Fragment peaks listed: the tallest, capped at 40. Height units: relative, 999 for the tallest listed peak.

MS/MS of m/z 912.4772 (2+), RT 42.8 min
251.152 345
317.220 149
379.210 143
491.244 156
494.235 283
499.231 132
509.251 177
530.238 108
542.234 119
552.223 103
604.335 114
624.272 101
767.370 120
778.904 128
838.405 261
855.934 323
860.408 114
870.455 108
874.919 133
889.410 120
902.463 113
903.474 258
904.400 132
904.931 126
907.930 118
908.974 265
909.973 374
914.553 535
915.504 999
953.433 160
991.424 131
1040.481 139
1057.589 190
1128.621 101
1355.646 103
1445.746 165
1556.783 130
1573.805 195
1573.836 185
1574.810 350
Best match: IHQDTTAADLEAGALGLK
Match confidence: 0.99
Elemental formula: C78H130N22O28
Theoretical neutral mass: 1822.9425 Da
Explained intensity: 40%
Backbone bonds with an ion: 9 of 17
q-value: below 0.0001
Peak assignments:
b2: 251.152
y3: 317.220
b3: 379.210
b4: 494.235
b7: 767.370
b8: 838.405
y17++: 855.934
parent-H2O++: 903.474
b9: 953.433
y11: 1057.589
y12: 1128.621
y15: 1445.746
y16-NH3: 1556.783
y16: 1573.805
y16 M+1: 1574.810

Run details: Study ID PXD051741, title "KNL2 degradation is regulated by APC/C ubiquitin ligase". Species of origin: Arabidopsis thaliana. Sample conditions: extract: IgG bead affinity purification, in-gel tryptic digest. Peptides were produced with trypsin as the protease. Instrument used: maXis.